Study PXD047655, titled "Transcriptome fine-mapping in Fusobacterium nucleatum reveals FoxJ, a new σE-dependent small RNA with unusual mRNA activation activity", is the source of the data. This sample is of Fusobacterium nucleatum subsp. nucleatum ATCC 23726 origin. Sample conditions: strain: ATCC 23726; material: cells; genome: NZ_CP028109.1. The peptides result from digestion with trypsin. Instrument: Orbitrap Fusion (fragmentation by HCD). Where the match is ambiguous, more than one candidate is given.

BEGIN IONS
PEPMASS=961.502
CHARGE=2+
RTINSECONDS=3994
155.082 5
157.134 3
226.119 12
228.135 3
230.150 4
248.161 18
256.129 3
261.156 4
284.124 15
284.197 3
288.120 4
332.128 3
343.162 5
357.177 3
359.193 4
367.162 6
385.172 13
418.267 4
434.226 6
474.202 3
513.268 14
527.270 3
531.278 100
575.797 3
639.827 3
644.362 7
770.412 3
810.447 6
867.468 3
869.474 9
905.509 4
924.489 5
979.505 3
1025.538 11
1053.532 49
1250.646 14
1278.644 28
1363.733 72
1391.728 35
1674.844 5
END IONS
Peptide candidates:
1) SGGPIREIGGEPQIPGETK: secure, 99%
Mods: none
Theoretical neutral mass: 1920.9905 Da
Protein match: Lipoprotein (HMPREF0397_1166, D5RD81)
Residues: 28-46
Observed mass: 1920.989 Da
Order not shown by the fragments: S1-I8, G16-E17, T18-K19
Ions assigned: GP internal 155.082, PQ internal 226.119, IGG internal 228.135, y2-H2O 230.150, y2 248.161, GEP internal 284.124, GET internal 288.120, EIGG internal 357.177, y3-H2O 359.193, PGET internal 385.172, y4 434.226, y5-H2O 513.268, b11^2 527.270, y5 531.278, b12^2 575.797, b13^2 639.827, y6 644.362, b8 810.447, b9 867.468, y8 869.474, b10 924.489, a11 1025.538, b11 1053.532, a13 1250.646, b13 1278.644, a14 1363.733, b14 1391.728, b17 1674.844